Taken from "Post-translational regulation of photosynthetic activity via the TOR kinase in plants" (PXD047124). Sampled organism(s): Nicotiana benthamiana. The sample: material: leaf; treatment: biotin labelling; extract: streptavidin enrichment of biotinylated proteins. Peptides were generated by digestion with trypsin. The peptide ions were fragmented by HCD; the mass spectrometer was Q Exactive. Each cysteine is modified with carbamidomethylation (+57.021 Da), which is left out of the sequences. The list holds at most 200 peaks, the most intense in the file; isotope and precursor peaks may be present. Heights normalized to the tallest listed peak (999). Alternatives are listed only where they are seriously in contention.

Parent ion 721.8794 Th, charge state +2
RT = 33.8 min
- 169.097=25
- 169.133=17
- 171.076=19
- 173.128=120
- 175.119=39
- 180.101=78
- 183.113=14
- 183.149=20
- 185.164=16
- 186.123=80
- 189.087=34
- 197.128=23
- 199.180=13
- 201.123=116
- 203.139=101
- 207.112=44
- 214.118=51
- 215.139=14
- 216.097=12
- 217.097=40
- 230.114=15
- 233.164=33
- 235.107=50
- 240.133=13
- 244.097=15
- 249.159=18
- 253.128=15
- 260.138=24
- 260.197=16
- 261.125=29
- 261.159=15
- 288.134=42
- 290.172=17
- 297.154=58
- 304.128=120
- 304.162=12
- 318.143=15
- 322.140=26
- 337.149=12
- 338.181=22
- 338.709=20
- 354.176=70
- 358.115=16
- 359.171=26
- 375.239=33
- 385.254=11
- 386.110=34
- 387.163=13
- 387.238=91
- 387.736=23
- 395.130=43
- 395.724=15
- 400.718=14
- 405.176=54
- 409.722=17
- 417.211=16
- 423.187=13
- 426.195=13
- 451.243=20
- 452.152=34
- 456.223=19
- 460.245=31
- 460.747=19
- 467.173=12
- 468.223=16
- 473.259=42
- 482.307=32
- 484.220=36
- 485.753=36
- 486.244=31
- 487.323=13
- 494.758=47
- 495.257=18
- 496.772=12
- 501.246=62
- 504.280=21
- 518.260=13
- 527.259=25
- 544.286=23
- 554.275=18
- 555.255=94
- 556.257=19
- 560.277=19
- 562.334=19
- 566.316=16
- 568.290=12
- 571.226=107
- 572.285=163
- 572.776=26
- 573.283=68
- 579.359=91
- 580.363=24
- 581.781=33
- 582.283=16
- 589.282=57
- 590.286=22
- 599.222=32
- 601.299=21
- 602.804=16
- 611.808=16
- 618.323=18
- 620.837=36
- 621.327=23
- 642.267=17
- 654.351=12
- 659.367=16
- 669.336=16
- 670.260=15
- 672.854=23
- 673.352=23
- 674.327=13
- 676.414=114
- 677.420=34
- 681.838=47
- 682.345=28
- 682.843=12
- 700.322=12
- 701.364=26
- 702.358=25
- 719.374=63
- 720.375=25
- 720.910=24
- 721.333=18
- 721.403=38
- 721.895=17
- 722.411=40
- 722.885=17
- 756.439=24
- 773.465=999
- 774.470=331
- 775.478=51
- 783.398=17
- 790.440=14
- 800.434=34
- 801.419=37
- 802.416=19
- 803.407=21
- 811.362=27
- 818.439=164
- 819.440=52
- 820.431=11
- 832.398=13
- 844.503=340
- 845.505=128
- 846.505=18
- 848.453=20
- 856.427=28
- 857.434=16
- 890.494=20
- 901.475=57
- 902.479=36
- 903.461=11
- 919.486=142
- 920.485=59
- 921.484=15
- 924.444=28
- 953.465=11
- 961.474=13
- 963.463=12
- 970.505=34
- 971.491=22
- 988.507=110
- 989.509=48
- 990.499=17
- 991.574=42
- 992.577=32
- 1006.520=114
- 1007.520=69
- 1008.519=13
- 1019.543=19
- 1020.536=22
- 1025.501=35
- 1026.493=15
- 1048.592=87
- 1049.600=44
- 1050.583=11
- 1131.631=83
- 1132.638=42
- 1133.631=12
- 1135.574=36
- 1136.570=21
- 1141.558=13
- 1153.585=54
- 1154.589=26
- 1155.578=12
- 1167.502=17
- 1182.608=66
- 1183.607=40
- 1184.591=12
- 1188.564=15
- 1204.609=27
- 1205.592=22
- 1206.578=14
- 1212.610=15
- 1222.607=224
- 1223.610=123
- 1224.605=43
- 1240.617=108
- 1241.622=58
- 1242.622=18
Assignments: 203.139: y2 +LA, 290.172: y3 +S, 375.239: b3 +KFV, 504.280: b4 +E, 618.323: b5 +N, 719.374: b6 +T, 818.439: b7 +V, 409.722: b7(2+), 919.486: b8 +T, 460.245: b8(2+), 1006.520: b9 +S, 1153.585: b10 +F, 1240.617: b11 +S, 601.299: b5-NH3, 701.364: b6-H2O, 800.434: b7-H2O, 801.419: b7-NH3, 400.718: b7-H2O(2+), 901.475: b8-H2O, 451.243: b8-H2O(2+), 988.507: b9-H2O, 494.758: b9-H2O(2+), 1135.574: b10-H2O, 568.290: b10-H2O(2+), 1222.607: b11-H2O, 611.808: b11-H2O(2+), 790.440: a7, 304.128: int(SFS-H2O), 322.140: int(SFS), 423.187: int(TSFS), 460.747: b8(2+) 13C, 495.257: b9-H2O(2+) 13C, 720.375: b6 13C, 802.416: b7-NH3 13C, 819.440: b7 13C, 902.479: b8-H2O 13C, 920.485: b8 13C, 921.484: b8 13C2, 989.509: b9-H2O 13C, 1007.520: b9 13C, 1008.519: b9 13C2, 1136.570: b10-H2O 13C, 1154.589: b10 13C, 1223.610: b11-H2O 13C, 1224.605: b11-H2O 13C2, 1241.622: b11 13C, 1242.622: b11 13C2
Putative peptide: KFVENTVTSFSLA
How sure: 99%
Next best: none close
PTMs: none
Chemical formula: C66H103N15O21
Precursor mass error: -0.7 ppm
Precursor neutral mass: 1441.744 Da
Stretches of unproven order: K1-V3, L12-A13